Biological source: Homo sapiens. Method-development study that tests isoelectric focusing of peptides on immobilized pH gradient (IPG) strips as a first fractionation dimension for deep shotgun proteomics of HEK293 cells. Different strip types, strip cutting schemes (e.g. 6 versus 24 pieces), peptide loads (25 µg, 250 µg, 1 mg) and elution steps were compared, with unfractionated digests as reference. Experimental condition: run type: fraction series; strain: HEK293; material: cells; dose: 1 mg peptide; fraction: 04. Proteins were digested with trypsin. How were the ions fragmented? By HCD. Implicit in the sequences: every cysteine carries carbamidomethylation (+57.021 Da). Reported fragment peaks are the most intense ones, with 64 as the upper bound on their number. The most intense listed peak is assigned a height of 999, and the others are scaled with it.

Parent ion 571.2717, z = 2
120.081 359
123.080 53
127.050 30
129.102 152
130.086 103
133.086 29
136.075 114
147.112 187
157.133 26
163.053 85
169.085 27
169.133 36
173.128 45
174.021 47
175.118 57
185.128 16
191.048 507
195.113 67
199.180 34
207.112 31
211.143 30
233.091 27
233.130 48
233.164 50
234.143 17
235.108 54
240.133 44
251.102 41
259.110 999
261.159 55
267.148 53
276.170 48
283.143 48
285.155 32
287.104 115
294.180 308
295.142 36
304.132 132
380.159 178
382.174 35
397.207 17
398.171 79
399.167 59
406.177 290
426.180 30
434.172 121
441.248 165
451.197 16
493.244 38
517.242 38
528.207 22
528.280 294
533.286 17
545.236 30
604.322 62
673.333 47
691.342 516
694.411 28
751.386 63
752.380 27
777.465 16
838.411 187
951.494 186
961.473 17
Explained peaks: 147.112 = y1 | 294.180 = y2 | 441.248 = y3 | 528.280 = y4 | 691.342 = y5 | 838.411 = y6 | 951.494 = y7 | 191.048 = b1 | 304.132 = b2 | 451.197 = b3 | 129.102 = y1-H2O | 130.086 = y1-NH3 | 276.170 = y2-H2O | 673.333 = y5-H2O | 240.133 = b2-CH4SO | 163.053 = a1 | 207.112 = internal-SF-CO | 233.091 = internal-YS-H2O | 233.164 = internal-LF-CO | 235.108 = internal-SF | 251.102 = internal-YS | 261.159 = internal-LF | 267.148 = internal-FF-CO | 295.142 = internal-FF | 380.159 = internal-FYS-H2O | 382.174 = internal-SFF | 398.171 = internal-FYS | 545.236 = internal-FYSF | 120.081 = Imm-F | 136.075 = Imm-Y
Leading candidate: [Carbamyl]-M[Oxidation]LFYSFFK (confidence 99%)
Calculated mass: 1140.5314 Da | Precursor error: -2.2 ppm | Explained intensity: 61% | Cleavages seen: 7 of 7 | Source protein: U6 snRNA-associated Sm-like protein LSm2 (LSM2, Q9Y333) | Organism: Homo sapiens | Measured neutral mass: 1140.529 Da | Order not fixed by the main ion series: none